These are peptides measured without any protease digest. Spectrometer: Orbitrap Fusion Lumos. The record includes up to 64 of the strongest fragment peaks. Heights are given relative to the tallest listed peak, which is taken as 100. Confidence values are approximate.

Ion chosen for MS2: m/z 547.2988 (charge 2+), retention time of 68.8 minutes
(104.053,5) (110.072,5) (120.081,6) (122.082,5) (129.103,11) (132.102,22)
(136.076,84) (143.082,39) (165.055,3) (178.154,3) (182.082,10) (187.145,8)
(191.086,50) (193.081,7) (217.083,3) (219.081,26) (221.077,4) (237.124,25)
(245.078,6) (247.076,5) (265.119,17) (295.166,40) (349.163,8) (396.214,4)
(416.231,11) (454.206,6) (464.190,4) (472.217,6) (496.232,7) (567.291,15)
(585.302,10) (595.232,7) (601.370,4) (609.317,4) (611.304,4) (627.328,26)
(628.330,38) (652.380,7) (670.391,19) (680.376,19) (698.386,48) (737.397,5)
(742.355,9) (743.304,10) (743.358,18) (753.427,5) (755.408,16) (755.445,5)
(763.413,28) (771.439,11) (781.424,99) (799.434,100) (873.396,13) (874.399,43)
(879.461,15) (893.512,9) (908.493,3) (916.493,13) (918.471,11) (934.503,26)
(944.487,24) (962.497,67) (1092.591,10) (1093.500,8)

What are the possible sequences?
1. EADRLITYL [0.99]

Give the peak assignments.
132.102 (y1+) | 136.076 (Imm-Y) | 237.124 (internal TY-CO) | 265.119 (internal TY) | 295.166 (y2+) | 396.214 (y3+) | 454.206 (b4-H2O+) | 472.217 (b4+) | 567.291 (b5-H2O+) | 585.302 (b5+) | 670.391 (a6+) | 680.376 (b6-H2O+) | 698.386 (b6+) | 771.439 (a7+) | 781.424 (b7-H2O+) | 799.434 (b7+) | 893.512 (y7+) | 934.503 (a8+) | 944.487 (b8-H2O+) | 962.497 (b8+)
Another precursor seems to contribute: SMMDPNHFL, charge 2, m/z 546.24; its peaks: 219.081 (b2+) | 416.231 (y3+) | 627.328 (y5+) | 742.355 (y6+) | 873.396 (y7+)